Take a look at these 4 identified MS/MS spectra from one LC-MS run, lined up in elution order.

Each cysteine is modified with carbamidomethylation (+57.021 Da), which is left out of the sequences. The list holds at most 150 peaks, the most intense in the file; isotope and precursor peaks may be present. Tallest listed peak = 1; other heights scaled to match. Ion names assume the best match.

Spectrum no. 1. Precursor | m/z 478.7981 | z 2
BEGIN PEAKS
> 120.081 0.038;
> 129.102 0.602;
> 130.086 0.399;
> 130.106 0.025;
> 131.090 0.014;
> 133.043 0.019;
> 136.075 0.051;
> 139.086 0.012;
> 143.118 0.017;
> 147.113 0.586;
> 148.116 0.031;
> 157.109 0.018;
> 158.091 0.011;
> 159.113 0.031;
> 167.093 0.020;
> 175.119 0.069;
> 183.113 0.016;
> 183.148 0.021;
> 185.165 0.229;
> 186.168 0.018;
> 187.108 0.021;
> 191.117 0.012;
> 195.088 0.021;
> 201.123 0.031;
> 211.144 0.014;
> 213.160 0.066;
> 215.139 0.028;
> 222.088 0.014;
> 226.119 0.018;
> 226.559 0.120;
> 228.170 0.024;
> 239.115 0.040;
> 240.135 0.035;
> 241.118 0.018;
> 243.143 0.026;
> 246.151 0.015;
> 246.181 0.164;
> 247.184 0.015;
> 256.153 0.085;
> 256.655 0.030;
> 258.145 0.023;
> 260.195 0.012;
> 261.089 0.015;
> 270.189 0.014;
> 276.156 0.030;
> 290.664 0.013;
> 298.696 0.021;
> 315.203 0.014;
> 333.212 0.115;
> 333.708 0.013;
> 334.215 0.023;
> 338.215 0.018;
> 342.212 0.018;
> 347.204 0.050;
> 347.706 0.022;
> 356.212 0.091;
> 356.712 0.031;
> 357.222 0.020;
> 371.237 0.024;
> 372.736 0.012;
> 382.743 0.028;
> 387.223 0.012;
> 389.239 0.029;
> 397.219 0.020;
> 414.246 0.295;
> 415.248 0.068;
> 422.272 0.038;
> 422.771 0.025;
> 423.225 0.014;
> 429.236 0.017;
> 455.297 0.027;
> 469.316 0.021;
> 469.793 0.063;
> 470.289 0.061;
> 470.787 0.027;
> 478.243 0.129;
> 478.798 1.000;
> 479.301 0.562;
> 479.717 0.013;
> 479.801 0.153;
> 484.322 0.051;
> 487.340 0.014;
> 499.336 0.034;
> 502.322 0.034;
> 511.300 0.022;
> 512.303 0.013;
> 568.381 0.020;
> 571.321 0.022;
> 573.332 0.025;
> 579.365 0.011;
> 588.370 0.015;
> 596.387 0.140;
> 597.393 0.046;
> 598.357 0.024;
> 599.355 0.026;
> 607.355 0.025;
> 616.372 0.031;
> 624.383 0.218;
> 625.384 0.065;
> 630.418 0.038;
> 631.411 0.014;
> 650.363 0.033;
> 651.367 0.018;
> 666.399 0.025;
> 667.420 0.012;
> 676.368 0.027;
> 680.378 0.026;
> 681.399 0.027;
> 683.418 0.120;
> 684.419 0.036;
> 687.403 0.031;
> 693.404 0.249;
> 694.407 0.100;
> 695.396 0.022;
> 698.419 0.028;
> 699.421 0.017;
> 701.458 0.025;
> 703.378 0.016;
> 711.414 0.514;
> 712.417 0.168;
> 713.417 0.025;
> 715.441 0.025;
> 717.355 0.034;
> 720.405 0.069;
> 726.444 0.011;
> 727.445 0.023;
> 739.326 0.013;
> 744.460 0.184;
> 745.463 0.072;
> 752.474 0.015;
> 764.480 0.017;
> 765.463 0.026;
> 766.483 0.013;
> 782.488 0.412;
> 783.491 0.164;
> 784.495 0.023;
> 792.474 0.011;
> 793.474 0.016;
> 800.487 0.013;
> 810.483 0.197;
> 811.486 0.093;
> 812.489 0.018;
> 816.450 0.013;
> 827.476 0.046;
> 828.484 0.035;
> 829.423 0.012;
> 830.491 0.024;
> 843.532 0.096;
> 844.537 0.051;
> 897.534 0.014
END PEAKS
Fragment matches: 129.102 y1-H2O, 130.086 y1-NH3, 130.106 y1-H2O M+1, 131.090 y1-NH3 M+1, 147.113 y1, 148.116 y1 M+1, 159.113 internal-SV-CO, 183.113 internal-IS-H2O, 183.148 internal-PL-CO, 187.108 internal-SV, 201.123 internal-IS, 211.144 internal-PL, 215.139 y4-NH3(2+), 228.170 y2-H2O, 240.135 internal-ISG-H2O, 246.181 y2, 247.184 y2 M+1, 256.153 b5(2+), 256.655 b5(2+) M+1, 258.145 internal-ISG, 270.189 b2, 315.203 y3-H2O, 333.212 y3, 334.215 y3 M+1, 347.204 b7-H2O(2+), 347.706 b7-H2O(2+) M+1, 356.212 b7(2+), 356.712 b7(2+) M+1, 357.222 b3, 397.219 b4-NH3, 414.246 b4, 415.248 b4 M+1, 469.793 p-H2O(2+), 470.289 p-NH3(2+), 470.787 p-NH3(2+) M+1, 478.798 p(2+), 479.301 p(2+) M+1, 479.801 p(2+) M+2, 511.300 b5, 512.303 b5 M+1, 596.387 a6, 597.393 a6 M+1, 607.355 b6-NH3, 624.383 b6, 625.384 b6 M+1, 683.418 a7, 684.419 a7 M+1, 687.403 y7, 693.404 b7-H2O, 694.407 b7-H2O M+1, 711.414 b7, 712.417 b7 M+1, 713.417 b7 M+2, 782.488 a8, 783.491 a8 M+1, 784.495 a8 M+2, 792.474 b8-H2O, 800.487 y8, 810.483 b8, 811.486 b8 M+1, 812.489 b8 M+2
Best hit: RISGPLSVK 0.99
Another precursor seems to contribute: IVNKLLEK (2+), giving 213.160 b2, 276.156 y2, 389.239 y3, 455.297 b4, 502.322 y4, 568.381 b5, 630.418 y5, 744.460 y6, 843.532 y7

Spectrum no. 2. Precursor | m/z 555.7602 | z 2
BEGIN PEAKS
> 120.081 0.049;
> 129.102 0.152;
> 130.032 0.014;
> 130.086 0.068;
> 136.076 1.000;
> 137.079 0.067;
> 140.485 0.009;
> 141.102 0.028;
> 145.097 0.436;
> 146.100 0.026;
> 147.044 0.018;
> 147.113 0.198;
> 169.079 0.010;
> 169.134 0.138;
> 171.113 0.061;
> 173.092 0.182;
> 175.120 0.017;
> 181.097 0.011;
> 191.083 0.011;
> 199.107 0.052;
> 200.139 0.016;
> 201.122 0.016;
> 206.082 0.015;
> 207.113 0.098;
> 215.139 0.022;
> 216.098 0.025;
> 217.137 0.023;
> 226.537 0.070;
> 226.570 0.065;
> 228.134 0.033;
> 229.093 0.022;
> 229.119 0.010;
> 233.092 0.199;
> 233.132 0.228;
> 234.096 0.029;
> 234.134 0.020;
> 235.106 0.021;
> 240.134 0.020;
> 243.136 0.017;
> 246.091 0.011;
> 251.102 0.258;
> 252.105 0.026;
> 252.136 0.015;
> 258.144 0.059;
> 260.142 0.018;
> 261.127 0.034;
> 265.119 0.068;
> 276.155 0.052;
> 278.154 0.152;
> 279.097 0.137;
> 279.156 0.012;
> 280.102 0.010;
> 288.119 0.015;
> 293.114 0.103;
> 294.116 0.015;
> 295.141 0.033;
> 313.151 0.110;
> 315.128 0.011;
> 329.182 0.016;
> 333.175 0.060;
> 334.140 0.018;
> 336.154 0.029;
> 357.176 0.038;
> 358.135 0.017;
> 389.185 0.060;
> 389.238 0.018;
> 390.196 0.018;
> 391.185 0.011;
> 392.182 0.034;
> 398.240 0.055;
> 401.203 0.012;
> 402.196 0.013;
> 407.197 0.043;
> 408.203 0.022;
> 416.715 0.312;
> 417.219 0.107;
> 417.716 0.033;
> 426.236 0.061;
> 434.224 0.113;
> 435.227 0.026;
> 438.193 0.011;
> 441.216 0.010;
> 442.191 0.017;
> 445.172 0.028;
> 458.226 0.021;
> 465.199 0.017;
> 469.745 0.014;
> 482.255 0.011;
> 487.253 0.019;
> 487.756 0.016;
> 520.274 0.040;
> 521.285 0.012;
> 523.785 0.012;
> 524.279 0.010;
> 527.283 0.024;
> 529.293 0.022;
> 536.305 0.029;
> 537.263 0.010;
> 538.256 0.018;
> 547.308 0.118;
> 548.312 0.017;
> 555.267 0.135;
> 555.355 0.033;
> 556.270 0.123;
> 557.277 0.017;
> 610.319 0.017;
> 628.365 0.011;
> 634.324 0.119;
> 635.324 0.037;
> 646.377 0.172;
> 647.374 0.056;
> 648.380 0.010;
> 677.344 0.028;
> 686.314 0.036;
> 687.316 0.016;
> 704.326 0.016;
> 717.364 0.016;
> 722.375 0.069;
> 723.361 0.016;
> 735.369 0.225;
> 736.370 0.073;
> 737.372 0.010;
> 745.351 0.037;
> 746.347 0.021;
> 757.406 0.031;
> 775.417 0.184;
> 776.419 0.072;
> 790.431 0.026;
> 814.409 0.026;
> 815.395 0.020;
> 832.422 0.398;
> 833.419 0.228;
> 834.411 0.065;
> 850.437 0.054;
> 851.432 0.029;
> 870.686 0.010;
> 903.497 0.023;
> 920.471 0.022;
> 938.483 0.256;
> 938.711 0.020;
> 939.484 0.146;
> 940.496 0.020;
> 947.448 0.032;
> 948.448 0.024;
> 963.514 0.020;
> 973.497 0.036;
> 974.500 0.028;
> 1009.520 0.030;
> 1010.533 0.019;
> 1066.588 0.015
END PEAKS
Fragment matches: 129.102 y1-H2O, 130.086 y1-NH3, 136.076 imm. Y, 137.079 imm. Y M+1, 147.113 y1, 171.113 internal-PT-CO, 181.097 internal-PT-H2O, 199.107 internal-PT, 200.139 internal-NI-CO, 215.139 internal-IE-CO, 216.098 internal-TN, 228.134 internal-NI, 243.136 internal-IE, 251.102 a2, 252.105 a2 M+1, 260.142 y2-H2O, 261.127 y2-NH3, 278.154 y2, 279.097 b2, 279.156 y2 M+1, 280.102 b2 M+1, 295.141 internal-PTN-H2O, 313.151 internal-PTN, 329.182 internal-TNI, 357.176 internal-NIE, 358.135 b3-H2O, 389.185 y3-H2O, 407.197 y3, 408.203 y3 M+1, 416.715 y7(2+), 417.219 y7(2+) M+1, 426.236 internal-PTNI, 458.226 internal-TNIE, 520.274 y4, 634.324 y5, 635.324 y5 M+1, 686.314 b6-H2O, 687.316 b6-H2O M+1, 704.326 b6, 717.364 y6-H2O, 735.369 y6, 736.370 y6 M+1, 737.372 y6 M+2, 814.409 y7-H2O, 815.395 y7-NH3, 832.422 y7, 833.419 y7 M+1, 947.448 y8, 948.448 y8 M+1
Best hit: YDPTNIEMK 0.99
Another precursor seems to contribute: TAYEVLTGEK (2+), giving 173.092 b2, 276.155 y2, 333.175 y3, 336.154 b3, 434.224 y4, 465.199 b4, 547.308 y5, 646.377 y6, 775.417 y7, 938.483 y8, 1009.520 y9

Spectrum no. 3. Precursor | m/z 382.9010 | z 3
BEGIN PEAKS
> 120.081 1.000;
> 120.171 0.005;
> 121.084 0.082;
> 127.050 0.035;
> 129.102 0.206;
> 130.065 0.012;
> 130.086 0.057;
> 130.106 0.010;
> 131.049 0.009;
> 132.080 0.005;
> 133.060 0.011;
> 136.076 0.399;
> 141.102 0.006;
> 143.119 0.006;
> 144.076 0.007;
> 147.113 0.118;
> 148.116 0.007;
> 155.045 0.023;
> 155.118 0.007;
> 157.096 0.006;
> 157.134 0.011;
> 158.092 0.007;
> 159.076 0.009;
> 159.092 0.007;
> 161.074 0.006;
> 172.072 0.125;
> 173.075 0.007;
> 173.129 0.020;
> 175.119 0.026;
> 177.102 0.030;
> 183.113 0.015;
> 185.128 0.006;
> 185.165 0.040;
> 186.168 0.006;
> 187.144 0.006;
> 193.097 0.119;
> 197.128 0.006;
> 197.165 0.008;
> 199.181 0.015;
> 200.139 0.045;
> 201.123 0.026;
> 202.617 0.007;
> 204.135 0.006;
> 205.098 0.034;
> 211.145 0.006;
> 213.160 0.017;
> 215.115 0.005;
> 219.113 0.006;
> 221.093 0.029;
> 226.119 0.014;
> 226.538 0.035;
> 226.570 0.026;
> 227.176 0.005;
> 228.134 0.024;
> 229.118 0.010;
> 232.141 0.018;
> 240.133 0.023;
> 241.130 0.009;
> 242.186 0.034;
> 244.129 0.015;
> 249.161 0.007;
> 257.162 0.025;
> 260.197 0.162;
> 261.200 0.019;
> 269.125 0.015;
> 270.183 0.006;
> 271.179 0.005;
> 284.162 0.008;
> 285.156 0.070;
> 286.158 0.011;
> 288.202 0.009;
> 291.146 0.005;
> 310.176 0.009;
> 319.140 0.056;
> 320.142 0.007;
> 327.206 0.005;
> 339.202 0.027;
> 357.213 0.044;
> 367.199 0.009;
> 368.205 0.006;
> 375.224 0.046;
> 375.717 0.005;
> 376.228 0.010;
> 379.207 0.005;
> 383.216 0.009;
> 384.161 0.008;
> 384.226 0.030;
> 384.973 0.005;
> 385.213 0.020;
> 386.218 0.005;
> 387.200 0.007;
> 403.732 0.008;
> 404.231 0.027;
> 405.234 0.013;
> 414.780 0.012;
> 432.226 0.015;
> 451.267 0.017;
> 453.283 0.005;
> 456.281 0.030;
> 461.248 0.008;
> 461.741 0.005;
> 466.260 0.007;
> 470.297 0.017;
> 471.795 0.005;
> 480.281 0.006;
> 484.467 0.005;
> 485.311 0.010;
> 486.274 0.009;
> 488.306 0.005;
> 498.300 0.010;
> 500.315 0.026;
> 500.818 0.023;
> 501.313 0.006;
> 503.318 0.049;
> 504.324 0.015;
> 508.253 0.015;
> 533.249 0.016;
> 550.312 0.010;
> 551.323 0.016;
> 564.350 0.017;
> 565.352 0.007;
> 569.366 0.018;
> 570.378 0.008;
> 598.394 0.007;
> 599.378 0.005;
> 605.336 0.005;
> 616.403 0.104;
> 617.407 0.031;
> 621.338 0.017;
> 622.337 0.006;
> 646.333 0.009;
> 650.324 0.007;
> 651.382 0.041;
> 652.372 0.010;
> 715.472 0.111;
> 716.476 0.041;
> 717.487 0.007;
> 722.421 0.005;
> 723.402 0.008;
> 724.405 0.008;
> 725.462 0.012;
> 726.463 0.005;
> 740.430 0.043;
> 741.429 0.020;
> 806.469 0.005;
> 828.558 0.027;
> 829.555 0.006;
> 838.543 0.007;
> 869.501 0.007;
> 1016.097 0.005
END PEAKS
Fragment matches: 120.081 imm. F, 121.084 imm. F M+1, 129.102 y1-H2O, 130.086 y1-NH3, 130.106 y1-H2O M+1, 144.076 internal-GN-CO, 147.113 y1, 148.116 y1 M+1, 172.072 internal-GN, 173.075 internal-GN M+1, 177.102 a2, 185.165 internal-IV-CO, 186.168 internal-IV-CO M+1, 200.139 internal-NI-CO, 201.123 internal-DL-CO, 205.098 b2, 213.160 internal-IV, 228.134 internal-NI, 229.118 internal-DL, 242.186 y2-H2O, 244.129 internal-KD, 260.197 y2, 261.200 y2 M+1, 285.156 internal-GNI, 286.158 internal-GNI M+1, 291.146 a3, 319.140 b3, 320.142 b3 M+1, 327.206 internal-NIV, 357.213 y3-H2O, 375.224 y3, 376.228 y3 M+1, 384.226 internal-GNIV, 404.231 a4, 405.234 a4 M+1, 414.780 y7(2+), 432.226 b4, 456.281 internal-VLKD, 470.297 internal-LKDL, 485.311 y4-H2O, 500.315 y9(2+), 500.818 y9(2+) M+1, 503.318 y4, 504.324 y4 M+1, 598.394 y5-H2O, 599.378 y5-NH3, 616.403 y5, 617.407 y5 M+1, 715.472 y6, 716.476 y6 M+1, 828.558 y7, 829.555 y7 M+1
Best hit: FGNIVLKDLK 0.99

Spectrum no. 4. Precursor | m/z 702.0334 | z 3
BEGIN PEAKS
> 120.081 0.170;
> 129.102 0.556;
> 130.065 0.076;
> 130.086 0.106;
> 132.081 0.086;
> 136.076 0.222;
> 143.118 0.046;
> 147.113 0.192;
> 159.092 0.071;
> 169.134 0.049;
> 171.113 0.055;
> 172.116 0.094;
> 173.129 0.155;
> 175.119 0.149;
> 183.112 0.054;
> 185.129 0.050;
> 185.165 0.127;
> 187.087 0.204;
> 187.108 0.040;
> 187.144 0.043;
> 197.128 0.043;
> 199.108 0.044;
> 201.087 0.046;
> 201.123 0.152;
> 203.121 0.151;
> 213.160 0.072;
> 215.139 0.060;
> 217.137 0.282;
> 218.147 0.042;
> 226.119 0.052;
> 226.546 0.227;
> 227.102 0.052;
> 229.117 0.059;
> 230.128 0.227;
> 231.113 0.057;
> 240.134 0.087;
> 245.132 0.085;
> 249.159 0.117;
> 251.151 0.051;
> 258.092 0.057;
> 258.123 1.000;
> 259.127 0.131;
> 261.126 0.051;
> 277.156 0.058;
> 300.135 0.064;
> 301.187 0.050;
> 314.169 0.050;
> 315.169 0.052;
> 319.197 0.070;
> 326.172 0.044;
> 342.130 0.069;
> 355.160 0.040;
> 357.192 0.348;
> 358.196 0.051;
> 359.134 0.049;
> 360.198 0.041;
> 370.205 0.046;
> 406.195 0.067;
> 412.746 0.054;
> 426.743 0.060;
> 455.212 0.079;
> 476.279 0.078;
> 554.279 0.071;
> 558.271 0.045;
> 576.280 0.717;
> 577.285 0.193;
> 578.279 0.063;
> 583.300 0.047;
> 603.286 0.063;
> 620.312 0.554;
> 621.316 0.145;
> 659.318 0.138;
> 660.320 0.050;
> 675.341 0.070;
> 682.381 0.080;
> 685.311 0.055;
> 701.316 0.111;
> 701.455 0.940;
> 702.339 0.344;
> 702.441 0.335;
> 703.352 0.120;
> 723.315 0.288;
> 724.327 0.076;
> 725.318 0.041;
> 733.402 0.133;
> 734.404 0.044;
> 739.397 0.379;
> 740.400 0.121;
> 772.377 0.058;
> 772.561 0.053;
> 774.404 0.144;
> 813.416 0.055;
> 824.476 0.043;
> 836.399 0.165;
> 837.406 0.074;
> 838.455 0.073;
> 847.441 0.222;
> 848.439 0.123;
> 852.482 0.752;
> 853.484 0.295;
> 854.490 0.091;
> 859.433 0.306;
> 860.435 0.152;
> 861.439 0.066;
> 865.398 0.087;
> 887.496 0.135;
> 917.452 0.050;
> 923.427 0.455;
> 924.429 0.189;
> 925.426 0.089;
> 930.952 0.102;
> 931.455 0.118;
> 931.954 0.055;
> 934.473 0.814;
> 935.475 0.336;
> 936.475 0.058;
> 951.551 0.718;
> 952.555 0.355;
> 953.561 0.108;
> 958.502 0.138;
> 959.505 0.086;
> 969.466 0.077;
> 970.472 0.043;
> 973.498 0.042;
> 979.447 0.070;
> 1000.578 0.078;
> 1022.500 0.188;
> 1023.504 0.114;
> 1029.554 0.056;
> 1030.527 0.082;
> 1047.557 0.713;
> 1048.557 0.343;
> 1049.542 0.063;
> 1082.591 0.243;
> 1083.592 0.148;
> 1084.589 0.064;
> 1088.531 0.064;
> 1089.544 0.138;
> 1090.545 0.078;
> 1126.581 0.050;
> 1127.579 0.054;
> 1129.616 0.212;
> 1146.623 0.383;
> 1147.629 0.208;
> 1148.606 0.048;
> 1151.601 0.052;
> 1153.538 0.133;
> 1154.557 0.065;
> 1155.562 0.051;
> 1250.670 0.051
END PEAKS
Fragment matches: 129.102 y1-H2O, 130.086 y1-NH3, 143.118 a2, 147.113 y1, 171.113 b2, 201.123 y2-NH3, 218.147 y2, 231.113 y4-H2O(2+), 301.187 y3-H2O, 319.197 y3, 342.130 internal-PED, 370.205 b7(2+), 426.743 b8(2+), 455.212 internal-PEDI, 476.279 b9(2+), 554.279 internal-PEDIV, 558.271 y5-H2O, 576.280 y5, 577.285 y5 M+1, 659.318 y6-CH4SO, 660.320 y6-CH4SO M+1, 682.381 b13-H2O(2+), 723.315 y6, 739.397 b7, 740.400 b7 M+1, 836.399 y7, 837.406 y7 M+1, 852.482 b8, 853.484 b8 M+1, 854.490 b8 M+2, 859.433 y8-CH4SO, 860.435 y8-CH4SO M+1, 861.439 y8-CH4SO M+2, 923.427 y8, 924.429 y8 M+1, 925.426 y8 M+2, 951.551 b9, 952.555 b9 M+1, 953.561 b9 M+2, 958.502 y9-CH4SO, 959.505 y9-CH4SO M+1, 1022.500 y9, 1023.504 y9 M+1, 1082.591 b10, 1083.592 b10 M+1, 1084.589 b10 M+2, 1089.544 y10-CH4SO, 1090.545 y10-CH4SO M+1, 1153.538 y10, 1250.670 b12-H2O
Best hit: IGVKPEDIVMVSIM[Oxidation]PCTAK 0.99
Another precursor seems to contribute: AWVISNLPYGQR (2+), giving 175.119 y1, 258.123 b2, 357.192 b3, 360.198 y3, 620.312 y5, 733.402 y6, 847.441 y7, 934.473 y8, 1047.557 y9, 1146.623 y10

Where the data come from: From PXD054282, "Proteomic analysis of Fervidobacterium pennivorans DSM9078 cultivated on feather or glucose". Material from Fervidobacterium pennivorans DSM 9078 was analysed. Sample conditions: strain: DSM 9078; genome: CP003260. Digested with trypsin. Instrument | Orbitrap Exploris 480.